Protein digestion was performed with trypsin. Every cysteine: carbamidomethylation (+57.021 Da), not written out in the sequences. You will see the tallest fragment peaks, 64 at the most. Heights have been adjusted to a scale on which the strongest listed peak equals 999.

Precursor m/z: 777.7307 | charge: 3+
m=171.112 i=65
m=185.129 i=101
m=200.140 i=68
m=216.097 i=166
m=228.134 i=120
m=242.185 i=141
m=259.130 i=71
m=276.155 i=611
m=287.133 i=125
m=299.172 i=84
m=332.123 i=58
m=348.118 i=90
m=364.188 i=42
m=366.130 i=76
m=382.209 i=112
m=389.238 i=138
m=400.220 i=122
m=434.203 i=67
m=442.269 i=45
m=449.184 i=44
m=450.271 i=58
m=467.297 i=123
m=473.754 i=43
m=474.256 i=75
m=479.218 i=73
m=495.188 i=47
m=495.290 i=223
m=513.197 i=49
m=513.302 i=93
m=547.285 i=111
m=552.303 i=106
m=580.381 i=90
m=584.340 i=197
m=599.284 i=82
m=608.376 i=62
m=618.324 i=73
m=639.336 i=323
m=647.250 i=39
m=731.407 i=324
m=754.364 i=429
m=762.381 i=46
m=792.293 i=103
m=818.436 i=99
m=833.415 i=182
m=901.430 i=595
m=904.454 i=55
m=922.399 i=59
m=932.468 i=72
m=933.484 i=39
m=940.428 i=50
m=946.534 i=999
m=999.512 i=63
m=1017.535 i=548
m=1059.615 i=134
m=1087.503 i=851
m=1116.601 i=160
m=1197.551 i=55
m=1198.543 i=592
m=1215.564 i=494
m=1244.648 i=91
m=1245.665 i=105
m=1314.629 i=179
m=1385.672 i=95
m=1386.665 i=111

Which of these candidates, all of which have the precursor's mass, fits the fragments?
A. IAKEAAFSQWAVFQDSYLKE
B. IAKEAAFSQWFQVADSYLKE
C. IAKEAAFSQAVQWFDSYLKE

C
The b and y ion matches total 13 for A, 13 for B and 20 for C.

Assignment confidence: 99%
Marked peaks: 185.129 = b2, 200.140 = int(AK), 216.097 = int(SQ), 242.185 = int(LK), 259.130 = y2-17, 276.155 = y2, 287.133 = int(SQA), 299.172 = int(QAV), 348.118 = int(DSY-18), 364.188 = int(SYL), 366.130 = int(DSY), 389.238 = y3, 400.220 = int(AKEA), 434.203 = int(AFSQ), 442.269 = b4, 449.184 = int(WFD), 473.754 = b9(2+), 495.290 = b5-18, 513.197 = int(FDSY), 513.302 = b5, 552.303 = y4, 584.340 = b6, 599.284 = y9-18(2+), 639.336 = y5, 731.407 = b7, 754.364 = y6, 818.436 = b8, 901.430 = y7, 999.512 = b10-18, 1017.535 = b10, 1087.503 = y8, 1116.601 = b11, 1197.551 = y9-18, 1198.543 = y9-17, 1215.564 = y9, 1244.648 = b12, 1314.629 = y10, 1385.672 = y11, 1386.665 = y11 iso1
Probably co-isolated: LGGPGLIPVSFVEIR/2 at m/z 777.45, with 171.112 = b2, 228.134 = b3, 382.209 = b5, 608.376 = b7, 946.534 = y8, 1059.615 = y9